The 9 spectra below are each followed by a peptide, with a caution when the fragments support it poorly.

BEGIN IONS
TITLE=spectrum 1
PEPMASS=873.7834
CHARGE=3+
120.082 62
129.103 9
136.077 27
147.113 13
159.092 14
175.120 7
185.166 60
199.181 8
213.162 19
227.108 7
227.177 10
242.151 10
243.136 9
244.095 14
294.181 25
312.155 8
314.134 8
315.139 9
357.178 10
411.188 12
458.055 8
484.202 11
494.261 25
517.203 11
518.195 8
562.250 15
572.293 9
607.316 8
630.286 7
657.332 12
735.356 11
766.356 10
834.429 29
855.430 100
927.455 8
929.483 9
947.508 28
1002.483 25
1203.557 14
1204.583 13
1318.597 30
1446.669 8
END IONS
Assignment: LVYDTLELIIQDSNFPTYAEFK
P(correct): 99%
Lower-ranked matches: none found
Labelled peaks:
* 120.082 = immonium F
* 129.103 = y_1-H2O
* 136.077 = immonium Y
* 147.113 = y_1
* 185.166 = a_2
* 199.181 = internal-LI-CO
* 213.162 = b_2
* 227.177 = internal-LI
* 242.151 = internal-IQ
* 243.136 = internal-LE
* 244.095 = internal-QD
* 294.181 = y_2
* 357.178 = internal-IQD
* 494.261 = y_4
* 562.250 = internal-PTYAE
* 657.332 = y_5
* 834.429 = b_7
* 855.430 = y_7
* 929.483 = b_8-H2O
* 947.508 = b_8
* 1002.483 = y_8
* 1203.557 = y_10
* 1318.597 = y_11
* 1446.669 = y_12

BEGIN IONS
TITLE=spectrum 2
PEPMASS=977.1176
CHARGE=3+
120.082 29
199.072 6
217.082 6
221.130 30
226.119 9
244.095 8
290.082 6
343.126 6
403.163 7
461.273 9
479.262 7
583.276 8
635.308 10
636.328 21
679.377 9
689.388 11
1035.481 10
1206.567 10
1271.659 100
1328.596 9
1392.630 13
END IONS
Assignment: GSDTC[+57.0215]ELVFENC[+57.0215]FVPEENILDKEGK
P(correct): 60%
Lower-ranked matches: none found
Labelled peaks:
* 120.082 = immonium F
* 199.072 = internal-DT-H2O
* 217.082 = internal-DT
* 244.095 = internal-EN
* 290.082 = internal-C[+57.0215]E
* 343.126 = b_4-H2O
* 403.163 = internal-C[+57.0215]EL
* 461.273 = y_4
* 583.276 = internal-PEENI
* 636.328 = y_11++
* 689.388 = y_6
* 1271.659 = y_11

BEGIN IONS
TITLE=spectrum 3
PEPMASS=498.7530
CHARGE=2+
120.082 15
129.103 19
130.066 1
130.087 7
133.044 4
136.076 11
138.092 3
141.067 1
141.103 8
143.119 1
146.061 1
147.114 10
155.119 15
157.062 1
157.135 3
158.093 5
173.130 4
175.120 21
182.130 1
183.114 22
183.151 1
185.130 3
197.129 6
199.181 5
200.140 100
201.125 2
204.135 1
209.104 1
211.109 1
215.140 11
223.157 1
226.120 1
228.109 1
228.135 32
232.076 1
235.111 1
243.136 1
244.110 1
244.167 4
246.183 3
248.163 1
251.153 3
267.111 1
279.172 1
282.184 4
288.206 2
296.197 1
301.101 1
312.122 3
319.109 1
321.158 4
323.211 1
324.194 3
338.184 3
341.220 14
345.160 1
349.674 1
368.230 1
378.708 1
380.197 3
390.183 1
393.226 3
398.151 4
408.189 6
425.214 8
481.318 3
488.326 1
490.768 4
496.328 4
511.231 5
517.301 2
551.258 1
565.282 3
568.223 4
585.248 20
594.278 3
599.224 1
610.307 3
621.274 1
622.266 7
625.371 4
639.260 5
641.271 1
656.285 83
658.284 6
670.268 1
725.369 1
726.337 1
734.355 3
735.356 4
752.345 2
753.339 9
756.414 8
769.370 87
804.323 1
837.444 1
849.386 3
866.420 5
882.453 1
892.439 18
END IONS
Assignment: NLIAC[+57.0215]SYR
P(correct): 99%
Lower-ranked matches: none found
Labelled peaks:
* 133.044 = immonium C(cam)
* 136.076 = immonium Y
* 157.135 = internal-IA-CO
* 158.093 = y_1-NH3
* 175.120 = y_1
* 185.130 = internal-IA
* 200.140 = a_2
* 211.109 = b_2-NH3
* 228.135 = b_2
* 232.076 = internal-AC[+57.0215]
* 319.109 = internal-AC[+57.0215]S
* 321.158 = y_2-NH3
* 323.211 = b_3-H2O
* 324.194 = b_3-NH3
* 338.184 = y_2
* 341.220 = b_3
* 345.160 = internal-IAC[+57.0215]
* 408.189 = y_3-NH3
* 425.214 = y_3
* 568.223 = y_4-NH3
* 585.248 = y_4
* 639.260 = y_5-NH3
* 656.285 = y_5
* 752.345 = y_6-NH3
* 769.370 = y_6
* 882.453 = y_7

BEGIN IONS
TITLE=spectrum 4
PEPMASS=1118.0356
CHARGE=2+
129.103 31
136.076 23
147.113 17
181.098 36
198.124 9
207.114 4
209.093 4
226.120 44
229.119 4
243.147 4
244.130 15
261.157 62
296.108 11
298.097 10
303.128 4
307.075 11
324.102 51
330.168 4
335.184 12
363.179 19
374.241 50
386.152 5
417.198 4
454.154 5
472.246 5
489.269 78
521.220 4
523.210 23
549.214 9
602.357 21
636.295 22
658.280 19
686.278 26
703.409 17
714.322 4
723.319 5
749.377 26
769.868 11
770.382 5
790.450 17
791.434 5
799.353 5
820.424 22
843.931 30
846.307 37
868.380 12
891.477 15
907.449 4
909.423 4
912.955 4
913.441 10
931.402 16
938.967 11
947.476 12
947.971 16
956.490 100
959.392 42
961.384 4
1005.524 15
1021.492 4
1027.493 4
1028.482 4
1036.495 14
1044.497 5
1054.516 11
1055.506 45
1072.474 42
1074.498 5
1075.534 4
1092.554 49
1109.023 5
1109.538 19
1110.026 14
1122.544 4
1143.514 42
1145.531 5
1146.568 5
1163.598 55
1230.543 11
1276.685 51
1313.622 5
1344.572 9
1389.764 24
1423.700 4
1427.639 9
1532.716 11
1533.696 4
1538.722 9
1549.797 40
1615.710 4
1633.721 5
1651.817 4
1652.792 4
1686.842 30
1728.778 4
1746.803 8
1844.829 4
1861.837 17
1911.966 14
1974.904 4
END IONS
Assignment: YC[+57.0215]PQHC[+57.0215]ILASNTSTIDLNK
P(correct): 99%
Lower-ranked matches: none found
Labelled peaks:
* 129.103 = y_1-H2O
* 136.076 = immonium Y
* 147.113 = y_1
* 198.124 = internal-PQ-CO
* 226.120 = internal-PQ
* 229.119 = internal-ID
* 243.147 = y_2-H2O
* 244.130 = y_2-NH3
* 261.157 = y_2
* 296.108 = a_2
* 298.097 = internal-HC[+57.0215]
* 324.102 = b_2
* 330.168 = internal-TID
* 363.179 = internal-PQH
* 374.241 = y_3
* 386.152 = internal-C[+57.0215]PQ
* 417.198 = internal-STID
* 472.246 = y_4-NH3
* 489.269 = y_4
* 521.220 = a_4
* 523.210 = internal-C[+57.0215]PQH
* 549.214 = b_4
* 602.357 = y_5
* 636.295 = internal-PQHC[+57.0215]I
* 658.280 = a_5
* 686.278 = b_5
* 703.409 = y_6
* 714.322 = b_12-H2O++
* 723.319 = b_12++
* 749.377 = internal-PQHC[+57.0215]IL
* 843.931 = y_15++
* 846.307 = b_6
* 891.477 = y_8
* 931.402 = b_16++
* 947.476 = y_17-H2O++
* 947.971 = y_17-NH3++
* 956.490 = y_17++
* 959.392 = b_7
* 1005.524 = y_9
* 1027.493 = y_18-H2O++
* 1036.495 = y_18++
* 1072.474 = b_8
* 1075.534 = y_10-NH3
* 1092.554 = y_10
* 1109.023 = p-H2O++
* 1109.538 = p-NH3++
* 1143.514 = b_9
* 1146.568 = y_11-NH3
* 1163.598 = y_11
* 1230.543 = b_10
* 1276.685 = y_12
* 1344.572 = b_11
* 1389.764 = y_13
* 1427.639 = b_12-H2O
* 1549.797 = y_14
* 1615.710 = b_14-H2O
* 1633.721 = b_14
* 1686.842 = y_15
* 1728.778 = b_15-H2O
* 1746.803 = b_15
* 1844.829 = b_16-NH3
* 1861.837 = b_16
* 1911.966 = y_17
* 1974.904 = b_17

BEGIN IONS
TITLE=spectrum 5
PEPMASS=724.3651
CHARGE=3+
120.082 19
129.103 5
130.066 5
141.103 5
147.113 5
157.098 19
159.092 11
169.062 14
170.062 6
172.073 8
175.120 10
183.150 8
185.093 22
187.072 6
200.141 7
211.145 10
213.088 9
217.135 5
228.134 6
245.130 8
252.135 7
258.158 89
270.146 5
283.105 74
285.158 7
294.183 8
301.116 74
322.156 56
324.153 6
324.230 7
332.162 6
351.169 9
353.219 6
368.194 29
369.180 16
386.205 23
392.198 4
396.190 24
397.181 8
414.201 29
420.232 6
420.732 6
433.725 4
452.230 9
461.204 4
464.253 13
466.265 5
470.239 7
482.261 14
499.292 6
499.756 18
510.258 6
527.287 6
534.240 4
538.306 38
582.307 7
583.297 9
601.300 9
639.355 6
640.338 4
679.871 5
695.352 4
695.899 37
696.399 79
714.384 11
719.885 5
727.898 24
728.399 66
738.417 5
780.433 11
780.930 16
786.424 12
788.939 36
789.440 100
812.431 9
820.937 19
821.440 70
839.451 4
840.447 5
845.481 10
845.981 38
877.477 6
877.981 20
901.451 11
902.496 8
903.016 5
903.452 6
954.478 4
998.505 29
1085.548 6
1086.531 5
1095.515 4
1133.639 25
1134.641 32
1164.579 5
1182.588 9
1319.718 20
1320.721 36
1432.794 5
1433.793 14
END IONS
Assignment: SPFPATITSSPSPDFTPFFK
P(correct): 90%
Lower-ranked matches: none found
Labelled peaks:
* 120.082 = immonium F
* 129.103 = y_1-H2O
* 147.113 = y_1
* 157.098 = a_2
* 185.093 = b_2
* 294.183 = y_2
* 332.162 = b_3
* 499.756 = y_8++
* 538.306 = y_4
* 583.297 = b_6-H2O
* 601.300 = b_6
* 639.355 = y_5
* 695.352 = y_19+++
* 714.384 = b_7
* 786.424 = y_6
* 901.451 = y_7
* 998.505 = y_8
* 1085.548 = y_9
* 1164.579 = y_10-H2O
* 1182.588 = y_10

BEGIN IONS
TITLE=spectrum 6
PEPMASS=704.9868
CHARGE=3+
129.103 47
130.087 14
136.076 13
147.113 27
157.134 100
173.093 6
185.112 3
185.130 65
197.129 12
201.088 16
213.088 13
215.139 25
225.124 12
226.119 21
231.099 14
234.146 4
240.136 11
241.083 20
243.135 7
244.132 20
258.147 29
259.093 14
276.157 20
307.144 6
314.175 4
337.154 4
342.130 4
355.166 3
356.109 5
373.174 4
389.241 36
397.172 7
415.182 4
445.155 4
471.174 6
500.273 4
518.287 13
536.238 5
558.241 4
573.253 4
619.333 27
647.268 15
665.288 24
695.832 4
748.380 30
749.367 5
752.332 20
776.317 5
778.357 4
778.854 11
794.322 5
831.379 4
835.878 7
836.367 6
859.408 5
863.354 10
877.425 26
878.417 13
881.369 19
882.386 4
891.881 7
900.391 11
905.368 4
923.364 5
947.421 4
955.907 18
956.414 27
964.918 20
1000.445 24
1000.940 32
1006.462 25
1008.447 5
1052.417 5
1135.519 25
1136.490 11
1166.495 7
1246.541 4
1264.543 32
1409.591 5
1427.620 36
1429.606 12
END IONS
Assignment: LAEEDKYEEEEETELEK
P(correct): 99%
Lower-ranked matches: none found
Labelled peaks:
* 129.103 = y_1-H2O
* 130.087 = y_1-NH3
* 136.076 = immonium Y
* 147.113 = y_1
* 157.134 = a_2
* 173.093 = internal-AE-CO
* 185.130 = b_2
* 201.088 = internal-AE
* 213.088 = internal-ET-H2O
* 215.139 = internal-EL-CO
* 225.124 = internal-EL-H2O
* 231.099 = internal-ET
* 241.083 = internal-EE-H2O
* 243.135 = internal-EL
* 244.132 = internal-DK
* 258.147 = y_2-H2O
* 259.093 = internal-EE
* 276.157 = y_2
* 314.175 = b_3
* 355.166 = internal-EDK-H2O
* 373.174 = internal-EDK
* 389.241 = y_3
* 500.273 = y_4-H2O
* 518.287 = y_4
* 536.238 = internal-EDKY
* 558.241 = b_5
* 619.333 = y_5
* 748.380 = y_6
* 778.357 = y_12++
* 831.379 = b_7-H2O
* 835.878 = y_13++
* 859.408 = y_7-H2O
* 877.425 = y_7
* 891.881 = y_14-NH3++
* 900.391 = y_14++
* 955.907 = y_15-H2O++
* 956.414 = y_15-NH3++
* 964.918 = y_15++
* 1000.445 = y_16++
* 1000.940 = y_16++ iso1
* 1006.462 = y_8
* 1135.519 = y_9
* 1246.541 = y_10-H2O
* 1264.543 = y_10
* 1409.591 = y_11-H2O
* 1427.620 = y_11

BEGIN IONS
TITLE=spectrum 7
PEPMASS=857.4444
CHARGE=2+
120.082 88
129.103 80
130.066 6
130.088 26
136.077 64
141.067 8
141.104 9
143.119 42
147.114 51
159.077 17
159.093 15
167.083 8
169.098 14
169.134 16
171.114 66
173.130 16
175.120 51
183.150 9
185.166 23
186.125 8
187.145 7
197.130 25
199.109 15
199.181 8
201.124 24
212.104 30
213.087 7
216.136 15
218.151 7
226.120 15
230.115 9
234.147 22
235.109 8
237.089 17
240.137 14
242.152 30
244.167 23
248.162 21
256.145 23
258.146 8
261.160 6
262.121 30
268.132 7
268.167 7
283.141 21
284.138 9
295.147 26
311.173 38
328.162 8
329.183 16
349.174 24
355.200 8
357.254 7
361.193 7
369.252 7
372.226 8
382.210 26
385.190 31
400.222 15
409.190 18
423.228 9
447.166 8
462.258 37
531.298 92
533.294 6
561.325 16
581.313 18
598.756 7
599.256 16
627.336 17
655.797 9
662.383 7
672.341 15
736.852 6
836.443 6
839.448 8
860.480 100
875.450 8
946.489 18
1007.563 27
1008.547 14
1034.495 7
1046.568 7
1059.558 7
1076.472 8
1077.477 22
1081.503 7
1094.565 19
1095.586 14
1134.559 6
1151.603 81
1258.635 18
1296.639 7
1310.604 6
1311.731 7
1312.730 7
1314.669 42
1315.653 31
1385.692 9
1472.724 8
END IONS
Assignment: AVASAYGSFPTTVIDSK
P(correct): 99%
Lower-ranked matches: none found
Labelled peaks:
* 120.082 = immonium F
* 129.103 = y_1-H2O
* 130.088 = y_1-NH3
* 136.077 = immonium Y
* 141.067 = internal-AS-H2O
* 143.119 = a_2
* 147.114 = y_1
* 159.077 = internal-AS
* 171.114 = b_2
* 173.130 = internal-TV-CO
* 199.109 = internal-PT
* 201.124 = internal-TV
* 212.104 = internal-ASA-H2O
* 216.136 = y_2-H2O
* 230.115 = internal-ASA
* 234.147 = y_2
* 235.109 = internal-AY
* 240.137 = internal-VAS-H2O
* 242.152 = b_3
* 258.146 = internal-VAS
* 311.173 = b_4-H2O
* 329.183 = b_4
* 349.174 = y_3
* 372.226 = a_5
* 382.210 = b_5-H2O
* 400.222 = b_5
* 462.258 = y_4
* 561.325 = y_5
* 627.336 = internal-PTTVID
* 662.383 = y_6
* 860.480 = y_8
* 1034.495 = b_11-H2O
* 1151.603 = y_11
* 1314.669 = y_12
* 1385.692 = y_13
* 1472.724 = y_14

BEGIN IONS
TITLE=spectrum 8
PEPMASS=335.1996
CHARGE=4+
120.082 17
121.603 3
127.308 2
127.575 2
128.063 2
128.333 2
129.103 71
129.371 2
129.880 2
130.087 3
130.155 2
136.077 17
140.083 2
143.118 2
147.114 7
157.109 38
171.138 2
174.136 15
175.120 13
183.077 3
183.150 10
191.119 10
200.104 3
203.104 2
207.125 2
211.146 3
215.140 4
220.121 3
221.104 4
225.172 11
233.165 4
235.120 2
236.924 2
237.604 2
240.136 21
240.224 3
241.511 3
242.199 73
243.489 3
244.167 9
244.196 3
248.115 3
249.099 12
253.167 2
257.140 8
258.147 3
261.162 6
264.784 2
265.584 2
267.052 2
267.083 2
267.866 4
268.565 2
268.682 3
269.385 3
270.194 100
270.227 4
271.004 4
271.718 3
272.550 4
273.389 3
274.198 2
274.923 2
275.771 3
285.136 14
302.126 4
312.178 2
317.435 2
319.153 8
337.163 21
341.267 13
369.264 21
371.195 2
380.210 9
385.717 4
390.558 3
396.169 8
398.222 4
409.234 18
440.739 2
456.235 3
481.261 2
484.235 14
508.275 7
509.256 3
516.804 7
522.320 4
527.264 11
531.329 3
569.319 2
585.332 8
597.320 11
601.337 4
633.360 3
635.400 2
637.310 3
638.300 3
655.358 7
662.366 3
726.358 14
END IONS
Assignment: RIVAQHFLEKP
P(correct): 90%
Lower-ranked matches: none found
Labelled peaks:
* 120.082 = immonium F
* 242.199 = a_2
* 244.167 = y_2
* 253.167 = b_2-NH3
* 270.194 = b_2
* 337.163 = internal-AQH
* 341.267 = a_3
* 369.264 = b_3
* 385.717 = y_6++
* 398.222 = internal-HFL
* 440.739 = y_7-H2O++
* 484.235 = internal-AQHF
* 527.264 = internal-HFLE
* 633.360 = y_5

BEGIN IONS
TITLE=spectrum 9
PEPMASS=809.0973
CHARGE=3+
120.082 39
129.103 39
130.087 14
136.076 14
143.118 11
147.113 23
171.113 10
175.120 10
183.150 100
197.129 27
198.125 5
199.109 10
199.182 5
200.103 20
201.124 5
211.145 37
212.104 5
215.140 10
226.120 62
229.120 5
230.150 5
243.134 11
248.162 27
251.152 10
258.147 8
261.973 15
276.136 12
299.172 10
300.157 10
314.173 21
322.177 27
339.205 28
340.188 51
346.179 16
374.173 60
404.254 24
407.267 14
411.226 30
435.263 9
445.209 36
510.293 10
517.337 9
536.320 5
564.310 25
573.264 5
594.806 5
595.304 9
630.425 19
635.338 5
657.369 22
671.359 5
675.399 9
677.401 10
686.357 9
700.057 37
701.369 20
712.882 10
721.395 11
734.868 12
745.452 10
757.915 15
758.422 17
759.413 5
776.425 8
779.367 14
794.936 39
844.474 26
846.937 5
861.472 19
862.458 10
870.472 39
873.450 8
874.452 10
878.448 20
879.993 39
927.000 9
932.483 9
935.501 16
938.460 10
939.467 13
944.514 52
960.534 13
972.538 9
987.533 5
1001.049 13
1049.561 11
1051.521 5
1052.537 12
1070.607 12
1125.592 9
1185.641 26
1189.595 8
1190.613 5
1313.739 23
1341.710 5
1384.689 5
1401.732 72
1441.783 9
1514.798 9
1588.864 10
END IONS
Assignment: [-17.0265]-QYVAQIPQLPNTEVWFQRPK
P(correct): 99%
Lower-ranked matches: none found
Labelled peaks:
* 120.082 = immonium F
* 129.103 = y_1-H2O
* 130.087 = y_1-NH3
* 136.076 = immonium Y
* 147.113 = y_1
* 299.172 = internal-VAQ
* 339.205 = internal-QIP
* 346.179 = a_3
* 374.173 = b_3
* 445.209 = b_4
* 573.264 = b_5
* 675.399 = y_5
* 686.357 = b_6
* 701.369 = y_11++
* 757.915 = y_12++
* 758.422 = y_12++ iso1
* 861.472 = y_6
* 870.472 = y_14++
* 927.000 = y_15++
* 960.534 = y_7
* 1190.613 = y_9
* 1384.689 = y_11-NH3
* 1401.732 = y_11
* 1514.798 = y_12

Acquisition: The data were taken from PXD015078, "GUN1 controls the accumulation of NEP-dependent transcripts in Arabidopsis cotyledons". The material is from Arabidopsis thaliana. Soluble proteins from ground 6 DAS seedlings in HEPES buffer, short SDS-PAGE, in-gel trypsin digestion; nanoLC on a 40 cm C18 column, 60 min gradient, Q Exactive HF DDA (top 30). Enzyme used for proteolysis: trypsin.